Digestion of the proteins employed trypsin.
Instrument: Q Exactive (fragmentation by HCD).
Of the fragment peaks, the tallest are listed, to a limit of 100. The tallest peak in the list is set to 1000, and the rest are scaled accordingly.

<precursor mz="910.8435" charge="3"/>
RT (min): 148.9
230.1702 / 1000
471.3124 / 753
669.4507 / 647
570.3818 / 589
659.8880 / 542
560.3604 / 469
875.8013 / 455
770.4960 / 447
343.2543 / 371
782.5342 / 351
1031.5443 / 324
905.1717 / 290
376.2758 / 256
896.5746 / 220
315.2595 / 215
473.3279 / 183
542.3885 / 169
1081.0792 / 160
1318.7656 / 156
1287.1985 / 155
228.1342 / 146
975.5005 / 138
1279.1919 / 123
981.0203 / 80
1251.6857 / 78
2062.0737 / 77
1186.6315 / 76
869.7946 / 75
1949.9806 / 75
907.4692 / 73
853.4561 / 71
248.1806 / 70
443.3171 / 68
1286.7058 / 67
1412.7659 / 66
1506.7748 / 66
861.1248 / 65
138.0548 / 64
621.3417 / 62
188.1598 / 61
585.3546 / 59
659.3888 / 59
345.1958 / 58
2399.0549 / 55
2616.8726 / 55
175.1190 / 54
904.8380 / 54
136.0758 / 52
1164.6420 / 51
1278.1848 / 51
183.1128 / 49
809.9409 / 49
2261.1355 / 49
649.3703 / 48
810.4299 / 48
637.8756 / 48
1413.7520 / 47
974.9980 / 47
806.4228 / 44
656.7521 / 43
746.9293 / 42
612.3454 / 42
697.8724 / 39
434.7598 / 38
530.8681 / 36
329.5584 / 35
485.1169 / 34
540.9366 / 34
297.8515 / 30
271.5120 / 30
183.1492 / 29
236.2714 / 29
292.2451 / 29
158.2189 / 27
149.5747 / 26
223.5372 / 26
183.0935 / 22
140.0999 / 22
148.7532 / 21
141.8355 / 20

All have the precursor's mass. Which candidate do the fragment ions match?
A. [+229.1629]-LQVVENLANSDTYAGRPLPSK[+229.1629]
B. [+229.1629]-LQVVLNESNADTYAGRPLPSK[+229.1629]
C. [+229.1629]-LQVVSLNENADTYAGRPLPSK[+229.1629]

B. Matched b and y ions: 15 for A, 19 for B and 15 for C.

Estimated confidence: confident
Peak assignments: 136.08 Y immonium | 228.13 int QV | 230.17 tag ion | 315.26 a1 | 343.25 b1 | 376.28 y1 | 443.32 a2 | 471.31 b2 | 542.39 a3 | 560.36 y3 | 570.38 b3 | 659.89 y10++ | 669.45 b4 | 770.50 y5 | 782.53 b5 | 809.94 y13++ | 853.46 y14++ | 896.57 b6 | 904.84 prec-H2O+++ | 905.17 prec-NH3+++ | 975.00 y16++ | 981.02 b16++ | 1031.54 y17++ | 1081.08 y18++ | 1318.77 y10 | 1412.77 b11 | 2062.07 y17